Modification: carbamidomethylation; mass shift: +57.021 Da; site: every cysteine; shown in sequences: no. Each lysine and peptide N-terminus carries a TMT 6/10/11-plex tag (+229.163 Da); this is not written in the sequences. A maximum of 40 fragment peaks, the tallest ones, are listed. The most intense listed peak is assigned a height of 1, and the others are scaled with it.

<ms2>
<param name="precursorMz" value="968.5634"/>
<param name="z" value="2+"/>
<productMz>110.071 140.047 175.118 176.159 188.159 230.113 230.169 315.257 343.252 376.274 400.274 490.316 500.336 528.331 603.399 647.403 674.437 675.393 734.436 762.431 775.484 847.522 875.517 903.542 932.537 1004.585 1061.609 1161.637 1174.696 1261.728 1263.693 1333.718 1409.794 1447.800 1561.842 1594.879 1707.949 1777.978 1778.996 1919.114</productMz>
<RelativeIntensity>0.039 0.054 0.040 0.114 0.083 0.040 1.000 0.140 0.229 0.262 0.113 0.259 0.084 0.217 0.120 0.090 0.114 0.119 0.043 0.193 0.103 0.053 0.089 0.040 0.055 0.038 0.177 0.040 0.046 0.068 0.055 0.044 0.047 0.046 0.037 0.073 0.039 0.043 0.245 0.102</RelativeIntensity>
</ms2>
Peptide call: LGQFSIGTQTAINK (99%)
Elemental formula: C81[13C]8H148N20[15N]2O25
Precursor mass error: -3.7 ppm
Matched intensity: 79%
From protein: Neurexin-4 (NEMVEDRAFT_v1g240263, A7RRW5)
Species: Nematostella vectensis
Neutral mass: 1935.112 Da
Residues whose order the peaks leave open: none
Fragment matches:
376.274: y1
490.316: y2
603.399: y3
674.437: y4
775.484: y5
903.542: y6
1004.585: y7
1061.609: y8
1174.696: y9
1261.728: y10
343.252: b1
400.274: b2
528.331: b3
675.393: b4
762.431: b5
875.517: b6
932.537: b7
1161.637: b9
1333.718: b11
315.257: a1
500.336: a3
647.403: a4
734.436: a5
847.522: a6
230.113: int TQ
230.169: cleaved tag

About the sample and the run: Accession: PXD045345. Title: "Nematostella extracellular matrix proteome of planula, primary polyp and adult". Biological source: Nematostella vectensis. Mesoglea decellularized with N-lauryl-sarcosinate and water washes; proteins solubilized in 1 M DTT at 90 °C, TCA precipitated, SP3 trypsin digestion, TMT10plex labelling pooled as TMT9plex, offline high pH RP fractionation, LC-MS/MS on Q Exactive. The sample was digested using trypsin. Measurements were performed with Q Exactive as the instrument.